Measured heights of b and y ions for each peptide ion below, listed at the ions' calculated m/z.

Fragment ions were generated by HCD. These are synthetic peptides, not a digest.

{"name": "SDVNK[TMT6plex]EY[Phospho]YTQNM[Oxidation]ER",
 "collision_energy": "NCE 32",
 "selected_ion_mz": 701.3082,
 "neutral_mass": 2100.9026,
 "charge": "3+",
 "mzs": [794.346, 957.409, 900.895, 565.240, 693.298, 203.066, 843.873, 387.221, 773.435, 1200.439, 175.119, 302.135, 902.478, 451.743, 573.258, 451.197, 950.429, 1329.482, 304.162, 1145.508, 416.178, 397.677, 826.364, 479.208, 654.789, 1308.571],
 "intensities": [100, 99, 72, 67, 63, 54, 47, 41, 33, 31, 30, 30, 29, 22, 20, 18, 16, 14, 12, 12, 10, 9, 9, 7, 7, 5],
 "annotation": ["y6", "y7", "y11^2", "y4", "y5", "b2", "y10^2", "b5^2", "b5", "y8", "y1", "b3", "b6", "b6^2", "b7^2", "y3", "y12^2", "y9", "y2", "b7", "b4", "y6^2", "b11^2", "y7^2", "b8^2", "b8"]}

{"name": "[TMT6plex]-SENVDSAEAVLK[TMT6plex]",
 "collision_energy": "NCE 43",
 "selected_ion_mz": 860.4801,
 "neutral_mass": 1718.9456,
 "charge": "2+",
 "mzs": [376.276, 560.288, 774.383, 489.360, 446.245, 317.202, 1061.495, 1132.532, 861.415, 659.356, 932.452, 588.428, 659.465, 946.577, 788.508, 1231.600, 859.545, 1344.684, 1274.715, 1160.672],
 "intensities": [100, 85, 83, 65, 62, 46, 44, 31, 30, 25, 25, 23, 20, 13, 9, 9, 6, 3, 2, 1],
 "annotation": ["y1", "b3", "b5", "y2", "b2", "b1", "b8", "b9", "b6", "b4", "b7", "y3", "y4", "y7", "y5", "b10", "y6", "b11", "y10", "y9"]}

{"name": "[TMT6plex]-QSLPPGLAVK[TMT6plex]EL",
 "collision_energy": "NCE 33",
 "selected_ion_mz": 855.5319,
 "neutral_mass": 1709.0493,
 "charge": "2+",
 "mzs": [558.345, 1152.719, 445.261, 576.863, 358.229, 789.985, 1055.666, 725.463, 618.402, 1352.835, 655.398, 717.471, 788.508, 958.613, 528.337, 1265.803, 993.593, 922.556, 1092.661, 809.472, 901.592],
 "intensities": [100, 88, 44, 27, 26, 18, 15, 14, 13, 8, 7, 7, 7, 7, 6, 6, 5, 4, 4, 2, 2],
 "annotation": ["b3", "y9", "b2", "y9^2", "b1", "b11^2", "y8", "b10^2", "y3", "y11", "b4", "y4", "y5", "y7", "y8^2", "y10", "b8", "b7", "b9", "b6", "y6"]}

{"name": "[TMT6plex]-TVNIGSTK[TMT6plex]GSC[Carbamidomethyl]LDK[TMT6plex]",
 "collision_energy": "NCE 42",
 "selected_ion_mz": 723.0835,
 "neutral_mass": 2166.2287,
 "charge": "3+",
 "mzs": [376.276, 331.218, 544.329, 430.286, 908.471, 491.303, 657.413, 604.387, 714.435, 755.919, 764.417, 801.467, 851.449, 896.487, 633.368, 869.482, 812.461, 902.514, 683.892, 658.901, 702.417, 727.408, 782.432, 919.016],
 "intensities": [100, 66, 63, 32, 19, 17, 15, 12, 12, 8, 8, 8, 8, 8, 7, 6, 5, 5, 4, 3, 3, 3, 3, 2],
 "annotation": ["y1", "b1", "b3", "b2", "y6", "y2", "b4", "y3", "b5", "y10^2", "y4", "b6", "y5", "b13^2", "y7^2", "y12^2", "y11^2", "b7", "y8^2", "b9^2", "b10^2", "y9^2", "b11^2", "y13^2"]}

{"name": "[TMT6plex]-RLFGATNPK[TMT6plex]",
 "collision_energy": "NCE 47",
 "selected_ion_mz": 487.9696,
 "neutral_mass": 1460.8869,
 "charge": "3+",
 "mzs": [473.328, 376.276, 193.639, 386.271, 237.168, 703.445, 352.226, 387.745, 495.290, 774.482, 989.573, 438.269, 499.355, 587.371, 688.419, 646.424, 875.530, 250.181],
 "intensities": [100, 96, 23, 23, 22, 14, 12, 8, 8, 8, 6, 5, 5, 5, 5, 3, 3, 2],
 "annotation": ["y2", "y1", "b1^2", "b1", "y2^2", "b4", "b4^2", "b5^2", "b7^2", "b5", "b7", "b6^2", "b2", "y3", "y4", "b3", "b6", "b2^2"]}

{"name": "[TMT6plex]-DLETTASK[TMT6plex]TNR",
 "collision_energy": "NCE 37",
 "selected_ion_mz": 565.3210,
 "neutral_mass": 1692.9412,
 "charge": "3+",
 "mzs": [760.422, 675.383, 587.324, 554.320, 175.119, 345.197, 652.877, 688.371, 458.281, 789.419, 618.841, 703.401, 860.456, 834.500, 453.272, 905.537, 503.796, 1107.632, 1006.584, 289.162, 390.210, 417.753, 947.488, 1236.675, 374.237, 1349.759],
 "intensities": [100, 94, 67, 50, 46, 46, 39, 33, 32, 26, 23, 23, 16, 12, 11, 11, 10, 10, 9, 7, 7, 7, 7, 6, 2, 2],
 "annotation": ["b10^2", "y10^2", "b3", "y8^2", "y1", "b1", "b8^2", "b4", "b2", "b5", "y9^2", "b9^2", "b6", "y5", "y6^2", "y6", "y7^2", "y8", "y7", "y2", "y3", "y5^2", "b7", "y9", "y4^2", "y10"]}

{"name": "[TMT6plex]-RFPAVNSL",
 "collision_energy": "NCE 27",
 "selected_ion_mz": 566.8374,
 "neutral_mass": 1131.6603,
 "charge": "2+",
 "mzs": [501.290, 457.774, 219.134, 914.541, 800.498, 400.753, 600.335, 333.177, 386.271, 351.218, 533.340, 701.430, 132.102],
 "intensities": [100, 83, 38, 31, 24, 21, 21, 18, 17, 14, 14, 11, 10],
 "annotation": ["b7^2", "b6^2", "y2", "b6", "b5", "b5^2", "y6", "y3", "b1", "b4^2", "b2", "b4", "y1"]}

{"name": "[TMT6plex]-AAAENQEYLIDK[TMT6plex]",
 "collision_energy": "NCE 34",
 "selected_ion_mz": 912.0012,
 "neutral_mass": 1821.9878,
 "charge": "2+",
 "mzs": [376.276, 491.303, 372.244, 572.324, 301.207, 443.282, 943.468, 604.387, 880.534, 686.367, 717.471, 1106.532, 814.426, 1219.616, 1447.727, 1009.577, 1251.678, 1332.700, 1137.635, 1380.721, 1451.758, 1522.795],
 "intensities": [100, 33, 32, 30, 29, 25, 25, 22, 18, 16, 16, 15, 14, 13, 11, 7, 6, 6, 4, 3, 3, 3],
 "annotation": ["y1", "y2", "b2", "b4", "b1", "b3", "b7", "y3", "y5", "b5", "y4", "b8", "b6", "b9", "b11", "y6", "y8", "b10", "y7", "y9", "y10", "y11"]}

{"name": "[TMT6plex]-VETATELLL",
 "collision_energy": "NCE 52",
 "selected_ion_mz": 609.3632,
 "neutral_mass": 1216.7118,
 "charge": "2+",
 "mzs": [559.329, 458.281, 630.366, 329.239, 731.414, 860.456, 245.186, 132.102],
 "intensities": [100, 97, 76, 62, 47, 18, 8, 6],
 "annotation": ["b3", "b2", "b4", "b1", "b5", "b6", "y2", "y1"]}

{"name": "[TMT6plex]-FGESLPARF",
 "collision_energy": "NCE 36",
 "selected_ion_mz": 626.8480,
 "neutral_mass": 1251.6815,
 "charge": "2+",
 "mzs": [650.335, 763.419, 563.303, 876.457, 544.309, 690.393, 377.239, 490.277, 931.509, 434.260, 603.361, 166.086, 819.436, 322.187, 860.472, 393.224],
 "intensities": [100, 99, 51, 46, 41, 41, 26, 25, 20, 11, 10, 6, 6, 5, 5, 3],
 "annotation": ["b4", "b5", "b3", "y8", "b8^2", "y6", "b1", "y4", "b7", "b2", "y5", "y1", "y7", "y2", "b6", "y3"]}

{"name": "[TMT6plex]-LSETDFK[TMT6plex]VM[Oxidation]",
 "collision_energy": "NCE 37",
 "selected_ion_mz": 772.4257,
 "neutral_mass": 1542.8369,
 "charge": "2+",
 "mzs": [775.404, 640.369, 689.903, 343.254, 922.472, 559.329, 430.286, 769.448, 660.377, 1201.597, 985.523, 166.053, 622.380, 884.475],
 "intensities": [100, 84, 42, 34, 25, 23, 15, 9, 8, 5, 3, 2, 2, 2],
 "annotation": ["b5", "b7^2", "b8^2", "b1", "b6", "b3", "b2", "y4", "b4", "y8", "y6", "y1", "y3", "y5"]}

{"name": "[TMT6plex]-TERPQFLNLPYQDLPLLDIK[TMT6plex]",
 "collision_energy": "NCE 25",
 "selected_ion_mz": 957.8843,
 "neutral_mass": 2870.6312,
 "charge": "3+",
 "mzs": [973.023, 916.481, 927.608, 1192.147, 664.880, 464.307, 489.360, 1040.692, 1134.633, 604.387, 772.450, 858.967, 376.276, 717.471, 1078.091, 1155.719, 1328.752, 608.338, 794.938, 1021.549, 1543.893, 828.992, 830.555, 1215.668, 1248.689],
 "intensities": [100, 75, 71, 29, 25, 21, 21, 21, 18, 14, 14, 14, 11, 11, 11, 11, 11, 7, 7, 7, 7, 4, 4, 4, 4],
 "annotation": ["b14^2", "b13^2", "y6", "b18^2", "b9^2", "y6^2", "y2", "y7", "b17^2", "y3", "y11^2", "b12^2", "y1", "y4", "b16^2", "y8", "b9", "b8^2", "b11^2", "b15^2", "y11", "y12^2", "y5", "b8", "b19^2"]}

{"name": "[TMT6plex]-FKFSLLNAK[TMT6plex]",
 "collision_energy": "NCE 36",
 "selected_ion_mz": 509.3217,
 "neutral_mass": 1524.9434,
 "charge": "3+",
 "mzs": [561.356, 376.276, 447.313, 505.334, 674.440, 739.434, 852.518, 652.402, 787.524, 370.221, 575.363, 281.182, 326.705, 874.556, 965.602, 253.170, 426.763],
 "intensities": [100, 63, 57, 55, 39, 28, 20, 13, 6, 4, 4, 2, 2, 2, 2, 1, 1],
 "annotation": ["y3", "y1", "y2", "b2", "y4", "b4", "b5", "b3", "y5", "b4^2", "y8^2", "y3^2", "b3^2", "y6", "b6", "b2^2", "b5^2"]}